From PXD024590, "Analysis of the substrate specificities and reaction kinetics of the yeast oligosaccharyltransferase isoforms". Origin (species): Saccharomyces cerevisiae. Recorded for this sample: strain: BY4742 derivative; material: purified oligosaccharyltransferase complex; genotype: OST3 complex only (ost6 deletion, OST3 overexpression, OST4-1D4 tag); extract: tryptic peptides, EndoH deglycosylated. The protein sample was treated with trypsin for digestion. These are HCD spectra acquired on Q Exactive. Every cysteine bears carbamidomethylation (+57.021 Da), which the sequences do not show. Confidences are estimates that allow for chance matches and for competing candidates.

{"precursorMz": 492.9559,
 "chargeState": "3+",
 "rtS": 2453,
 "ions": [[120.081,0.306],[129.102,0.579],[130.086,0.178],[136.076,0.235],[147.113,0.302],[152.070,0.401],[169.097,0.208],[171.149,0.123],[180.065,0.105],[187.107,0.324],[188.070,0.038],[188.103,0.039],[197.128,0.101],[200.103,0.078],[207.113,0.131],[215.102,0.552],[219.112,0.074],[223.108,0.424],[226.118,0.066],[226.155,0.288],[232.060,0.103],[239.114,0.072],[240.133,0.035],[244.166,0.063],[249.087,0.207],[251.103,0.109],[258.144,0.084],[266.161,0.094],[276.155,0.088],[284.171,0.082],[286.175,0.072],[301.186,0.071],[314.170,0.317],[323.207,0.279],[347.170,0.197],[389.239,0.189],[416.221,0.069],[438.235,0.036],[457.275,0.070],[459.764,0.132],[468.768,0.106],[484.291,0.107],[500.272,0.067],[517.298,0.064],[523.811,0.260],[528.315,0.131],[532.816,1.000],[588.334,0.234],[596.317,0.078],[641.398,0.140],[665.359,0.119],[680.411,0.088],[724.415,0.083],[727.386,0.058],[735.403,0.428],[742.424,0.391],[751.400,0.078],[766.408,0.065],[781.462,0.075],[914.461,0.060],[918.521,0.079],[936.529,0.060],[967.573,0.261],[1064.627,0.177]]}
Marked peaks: y1 +K at 147.113, y2 +H at 284.171, y6 at 742.424, y8 +PK at 967.573, y8^2 at 484.291, y9 +P at 1064.627, y9^2 at 532.816, b2 +VD at 215.102, b3 +V at 314.170, y1-H2O at 129.102, y1-NH3 at 130.086, y2-H2O at 266.161, y6-H2O at 724.415, y9-H2O^2 at 523.811, a2 at 187.107, a3 at 286.175, int(VP) at 197.128, int(PK) at 226.155, int(TH) at 239.114, int(PPK) at 323.207, int(PFITH) at 596.317, int(PPKPFI) at 680.411, Imm-F at 120.081
Peptide candidates:
#1 VDVVPPKPFITHK, 99%
Calculated monoisotopic mass: 1475.8500 Da
Precursor mass error: -2.8 ppm
Cleavages seen: 7 of 12
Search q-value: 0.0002
Neutral mass: 1475.846 Da
Order not fixed by the main ion series: V1-D2, P6-K7, P8-T11